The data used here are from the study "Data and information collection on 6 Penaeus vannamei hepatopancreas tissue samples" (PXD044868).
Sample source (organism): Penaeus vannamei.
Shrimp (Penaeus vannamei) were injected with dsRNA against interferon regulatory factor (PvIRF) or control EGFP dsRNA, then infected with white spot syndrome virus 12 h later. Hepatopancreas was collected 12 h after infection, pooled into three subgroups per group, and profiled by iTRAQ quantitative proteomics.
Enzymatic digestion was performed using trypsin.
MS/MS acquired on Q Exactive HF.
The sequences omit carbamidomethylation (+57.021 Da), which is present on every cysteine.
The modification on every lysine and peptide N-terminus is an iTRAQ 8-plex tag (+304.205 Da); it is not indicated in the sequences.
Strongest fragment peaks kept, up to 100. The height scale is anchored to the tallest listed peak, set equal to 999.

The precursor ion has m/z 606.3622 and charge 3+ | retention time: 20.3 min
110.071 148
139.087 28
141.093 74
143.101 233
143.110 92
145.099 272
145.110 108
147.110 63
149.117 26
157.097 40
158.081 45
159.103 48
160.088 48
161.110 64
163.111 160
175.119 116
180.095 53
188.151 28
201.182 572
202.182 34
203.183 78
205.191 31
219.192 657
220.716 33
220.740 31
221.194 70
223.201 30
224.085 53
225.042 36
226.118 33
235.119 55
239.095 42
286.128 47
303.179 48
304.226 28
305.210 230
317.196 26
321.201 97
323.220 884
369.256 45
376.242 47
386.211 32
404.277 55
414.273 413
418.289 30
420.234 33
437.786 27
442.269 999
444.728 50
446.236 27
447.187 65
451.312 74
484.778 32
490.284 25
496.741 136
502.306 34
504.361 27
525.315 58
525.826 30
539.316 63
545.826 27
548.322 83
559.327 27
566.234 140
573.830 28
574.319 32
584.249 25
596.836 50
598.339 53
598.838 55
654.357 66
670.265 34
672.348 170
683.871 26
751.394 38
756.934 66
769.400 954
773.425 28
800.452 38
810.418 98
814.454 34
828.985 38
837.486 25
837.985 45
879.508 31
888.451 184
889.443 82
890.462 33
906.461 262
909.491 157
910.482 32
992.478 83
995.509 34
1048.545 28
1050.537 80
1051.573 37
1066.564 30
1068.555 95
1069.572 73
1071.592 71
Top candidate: KHESFEK
Confidence: 0.90
Modified residues: only the fixed ones
Chemical formula: C61[13C]21H133N20[15N]3O22
Calculated mass: 1816.0611 Da
Matched intensity: 6%
Cleavages seen: 5 of 6
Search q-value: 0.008
Measured neutral mass: 1816.065 Da
Order taken from the database: F5-E6
Annotation: 305.21 cleaved tag; 110.07 H immonium; 451.31 y1; 369.26 b1²⁺; 502.31 b3²⁺; 814.45 y4; 437.79 b2²⁺; 545.83 b4²⁺; 683.87 b6²⁺